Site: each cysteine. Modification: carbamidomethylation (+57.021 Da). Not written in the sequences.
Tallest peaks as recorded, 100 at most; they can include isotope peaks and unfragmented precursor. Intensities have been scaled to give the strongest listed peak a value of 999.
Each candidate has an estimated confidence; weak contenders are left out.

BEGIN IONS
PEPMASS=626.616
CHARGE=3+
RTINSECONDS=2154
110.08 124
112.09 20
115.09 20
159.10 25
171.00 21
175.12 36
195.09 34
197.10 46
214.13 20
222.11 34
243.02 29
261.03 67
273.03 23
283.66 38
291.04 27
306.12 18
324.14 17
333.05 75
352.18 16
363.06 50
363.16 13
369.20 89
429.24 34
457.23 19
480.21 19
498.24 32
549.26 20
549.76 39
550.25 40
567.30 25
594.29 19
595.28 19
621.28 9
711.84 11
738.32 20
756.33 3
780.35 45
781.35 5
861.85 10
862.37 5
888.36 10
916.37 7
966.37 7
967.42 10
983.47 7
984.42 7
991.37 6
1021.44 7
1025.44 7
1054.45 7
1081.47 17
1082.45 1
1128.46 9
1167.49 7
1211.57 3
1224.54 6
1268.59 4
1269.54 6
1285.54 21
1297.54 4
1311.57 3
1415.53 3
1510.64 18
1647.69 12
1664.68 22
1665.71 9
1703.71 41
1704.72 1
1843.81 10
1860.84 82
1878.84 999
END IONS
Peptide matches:
- GRGWHGEGEREEEHGR: very likely
Molecular formula: C76H112N30O27
Theoretical neutral mass: 1876.8313 Da
Matched intensity: 21%
Bond coverage: 8 of 15
Neutral mass: 1876.826 Da
Residues whose order the peaks leave open: G1-R2, G3-W4, G6-E7, G8-R10, H14-G15
Fragment matches:
y1 175.12
y3 369.20
y4 498.24
y6 756.33
y9++ 549.76
y14 1664.68
b2 214.13
b4 457.23
b5 594.29
b7 780.35
b15 1703.71
y3-NH3 352.18
y6-H2O 738.32
y9-NH3 1081.47
y14-NH3 1647.69
b2-NH3 197.10
a4 429.24
Imm-W 159.10
b15 iso1 1704.72

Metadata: Sample conditions: organism: Hordeum vulgare; material: seed embryo; extract: phosphopeptide enrichment (HAMMOC). The proteins were cleaved with trypsin. Measured on TripleTOF 5600.